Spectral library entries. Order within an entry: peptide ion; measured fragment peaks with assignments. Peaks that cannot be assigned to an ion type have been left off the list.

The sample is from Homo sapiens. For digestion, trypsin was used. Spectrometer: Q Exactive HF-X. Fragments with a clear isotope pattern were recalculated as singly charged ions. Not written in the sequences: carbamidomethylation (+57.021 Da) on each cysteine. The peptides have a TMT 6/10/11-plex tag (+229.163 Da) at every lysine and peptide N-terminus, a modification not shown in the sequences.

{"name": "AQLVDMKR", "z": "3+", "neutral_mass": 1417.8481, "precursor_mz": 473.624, "peaks": [[112.087,0.08,"immonium R-17"],[158.092,0.07,"y1-17"],[175.119,0.50,"y1"],[230.170,0.90,"tag ion"],[301.207,0.09,"b1"],[429.266,0.31,"b2"],[542.350,0.20,"b3"],[646.390,0.05,"y3-17"],[663.417,0.66,"y3"],[756.446,0.27,"b5"],[761.416,0.08,"y4-17"],[1118.655,0.05,"y7"],[1418.852,1.00,"precursor"]]}
Assignment confidence: firm

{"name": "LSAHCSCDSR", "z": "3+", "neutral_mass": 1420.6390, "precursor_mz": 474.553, "peaks": [[110.071,1.00,"immonium H"],[112.087,0.14,"immonium R-17"],[133.043,0.15,"immonium C(cam)"],[158.092,0.13,"y1-17"],[175.119,0.36,"y1"],[230.170,0.27,"tag ion"],[343.254,0.09,"b1"],[430.286,0.32,"b2"],[501.323,0.66,"b3"],[610.387,0.14,"a4"],[624.240,0.21,"y5"],[638.382,0.20,"b4"],[784.271,0.29,"y6"]]}
Assignment confidence: firm

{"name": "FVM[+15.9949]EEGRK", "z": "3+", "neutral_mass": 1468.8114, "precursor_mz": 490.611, "peaks": [[102.055,0.17,"immonium E"],[112.087,0.05,"immonium R-17"],[120.081,0.10,"immonium F"],[230.170,1.00,"tag ion"],[349.243,0.13,"a1"],[376.275,0.49,"y1"],[377.238,0.15,"b1"],[448.312,0.26,"a2"],[476.307,0.19,"b2"],[559.344,0.12,"b3-64"],[572.371,0.15,"y3-17"],[589.398,0.46,"y3"],[688.386,0.16,"b4-64"],[701.415,0.05,"y4-17"],[718.440,0.30,"y4"],[817.426,0.07,"b5-64"],[829.471,0.18,"y5-18"],[847.484,0.08,"y5"],[1029.589,0.09,"y7-64"]]}
Assignment confidence: firm

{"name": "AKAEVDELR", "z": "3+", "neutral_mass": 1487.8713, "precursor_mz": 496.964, "peaks": [[102.055,0.07,"immonium E"],[112.087,0.06,"immonium R-17"],[158.092,0.10,"y1-17"],[175.119,0.45,"y1"],[230.170,0.74,"tag ion"],[271.176,0.05,"y2-17"],[288.203,0.44,"y2"],[301.207,0.06,"b1"],[417.245,0.23,"y3"],[631.342,0.05,"y5"],[830.549,0.09,"a4"],[831.419,0.05,"y7"],[858.543,0.21,"b4"],[957.610,0.06,"b5"],[1072.639,0.73,"b6"],[1173.688,0.12,"a7"],[1201.682,0.30,"b7"],[1488.880,1.00,"precursor"]]}
Assignment confidence: firm